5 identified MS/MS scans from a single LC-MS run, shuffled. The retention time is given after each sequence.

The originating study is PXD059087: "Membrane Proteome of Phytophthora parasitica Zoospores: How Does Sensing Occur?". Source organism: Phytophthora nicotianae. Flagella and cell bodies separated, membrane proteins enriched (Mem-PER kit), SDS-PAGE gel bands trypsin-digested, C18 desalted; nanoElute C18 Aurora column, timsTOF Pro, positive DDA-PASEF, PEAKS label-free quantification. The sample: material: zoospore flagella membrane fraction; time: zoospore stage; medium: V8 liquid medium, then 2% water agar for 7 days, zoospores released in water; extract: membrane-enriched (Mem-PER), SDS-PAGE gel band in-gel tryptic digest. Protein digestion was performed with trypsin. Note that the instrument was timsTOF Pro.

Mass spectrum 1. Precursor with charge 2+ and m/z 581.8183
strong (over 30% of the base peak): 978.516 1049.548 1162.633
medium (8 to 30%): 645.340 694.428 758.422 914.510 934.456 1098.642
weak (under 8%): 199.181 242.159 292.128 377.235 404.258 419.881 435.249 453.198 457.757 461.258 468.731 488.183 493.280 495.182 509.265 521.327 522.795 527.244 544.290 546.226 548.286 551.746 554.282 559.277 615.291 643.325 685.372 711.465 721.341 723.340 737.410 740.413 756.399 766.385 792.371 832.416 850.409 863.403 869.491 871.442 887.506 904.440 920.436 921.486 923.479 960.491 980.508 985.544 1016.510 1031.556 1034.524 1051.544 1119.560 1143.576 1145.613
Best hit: IAGYITHLM(ox)K, 99%
Interpreted peaks: y4 = 544.29; y5 = 645.34; y6 = 758.42; y7 = 921.49; y8 = 978.52; y9 = 1049.55; b7 = 756.40; b8 = 869.49; b8^2+ = 435.25; b9 = 1016.51; y6-64 = 694.43; y6-18 = 740.41; y8-64 = 914.51; y8-18 = 960.49; y9-64 = 985.54; prec = 1162.63; int(AGY) = 292.13
Recorded at 14.5 min

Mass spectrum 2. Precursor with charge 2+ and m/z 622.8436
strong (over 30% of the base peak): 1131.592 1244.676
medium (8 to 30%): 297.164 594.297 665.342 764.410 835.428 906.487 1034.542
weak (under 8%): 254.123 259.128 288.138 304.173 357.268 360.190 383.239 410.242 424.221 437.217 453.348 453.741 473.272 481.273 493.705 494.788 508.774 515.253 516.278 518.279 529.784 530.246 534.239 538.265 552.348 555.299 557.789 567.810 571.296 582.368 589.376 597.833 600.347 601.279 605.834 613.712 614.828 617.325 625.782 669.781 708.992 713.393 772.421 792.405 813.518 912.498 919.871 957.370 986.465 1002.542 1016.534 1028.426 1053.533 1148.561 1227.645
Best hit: LPQAAVAFNSAR, 99%
Interpreted peaks: y5 = 594.30; y6 = 665.34; y7 = 764.41; y8 = 835.43; y9 = 906.49; y9^2+ = 453.74; y10 = 1034.54; y11 = 1131.59; b4 = 410.24; b5 = 481.27; b9 = 912.50; y10-18 = 1016.53; y10-18^2+ = 508.77; y11-17^2+ = 557.79; b11-17 = 1053.53; prec = 1244.68
Recorded at 21.7 min

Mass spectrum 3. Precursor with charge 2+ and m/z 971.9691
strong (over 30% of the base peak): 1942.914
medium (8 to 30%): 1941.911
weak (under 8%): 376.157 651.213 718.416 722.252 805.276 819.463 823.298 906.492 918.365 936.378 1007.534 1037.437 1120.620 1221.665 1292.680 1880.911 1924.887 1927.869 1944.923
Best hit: M(ox)EVDC(cam)ATITSTSLETLR, 99%
Interpreted peaks: y6 = 718.42; y7 = 819.46; y8 = 906.49; y9 = 1007.53; y10 = 1120.62; y11 = 1221.67; y12 = 1292.68; b3 = 376.16; b5 = 651.21; b6 = 722.25; b7 = 823.30; b8 = 936.38; b9 = 1037.44; b7-18 = 805.28; b8-18 = 918.37; prec = 1942.91
Recorded at 29.6 min

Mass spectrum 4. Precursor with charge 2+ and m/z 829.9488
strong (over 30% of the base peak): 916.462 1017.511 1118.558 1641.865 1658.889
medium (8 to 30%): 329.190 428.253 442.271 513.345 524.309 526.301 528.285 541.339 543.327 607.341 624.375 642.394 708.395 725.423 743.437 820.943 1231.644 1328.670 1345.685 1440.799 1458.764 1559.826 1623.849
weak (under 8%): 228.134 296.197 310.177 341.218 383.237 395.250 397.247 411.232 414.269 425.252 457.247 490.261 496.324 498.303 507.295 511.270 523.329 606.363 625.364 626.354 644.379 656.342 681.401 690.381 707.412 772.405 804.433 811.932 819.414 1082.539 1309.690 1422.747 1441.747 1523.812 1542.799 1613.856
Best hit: VTLNLTTPYQAFYK, 99%
Interpreted peaks: y2 = 310.18; y3 = 457.25; y4 = 528.29; y5 = 656.34; y6 = 819.41; y7 = 916.46; y8 = 1017.51; y9 = 1118.56; y10 = 1231.64; y11 = 1345.69; y12 = 1458.76; y13 = 1559.83; b4 = 428.25; b5 = 541.34; b6 = 642.39; b7 = 743.44; y11-17 = 1328.67; y12-17 = 1441.75; y13-17 = 1542.80; b3-18 = 296.20; b4-17 = 411.23; b5-18 = 523.33; b5-17 = 524.31; b6-18 = 624.38; b6-17 = 625.36; b7-18 = 725.42; a5 = 513.35; prec-18^2+ = 820.94; prec = 1658.89; int(LN) = 228.13; int(LNL) = 341.22; int(TLNL) = 442.27
Recorded at 34.1 min

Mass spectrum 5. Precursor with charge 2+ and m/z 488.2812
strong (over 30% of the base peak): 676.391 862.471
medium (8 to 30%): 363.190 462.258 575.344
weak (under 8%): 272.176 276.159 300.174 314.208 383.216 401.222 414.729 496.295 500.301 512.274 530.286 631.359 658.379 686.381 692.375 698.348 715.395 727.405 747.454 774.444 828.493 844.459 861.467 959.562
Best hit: LWTLVSEK, 99%
Interpreted peaks: y2 = 276.16; y3 = 363.19; y4 = 462.26; y5 = 575.34; y6 = 676.39; y7 = 862.47; b2 = 300.17; b3 = 401.22; y6-18 = 658.38; y7-18 = 844.46; b3-18 = 383.22; b4-18 = 496.30; a2 = 272.18; int(TLV) = 314.21
Recorded at 27.3 min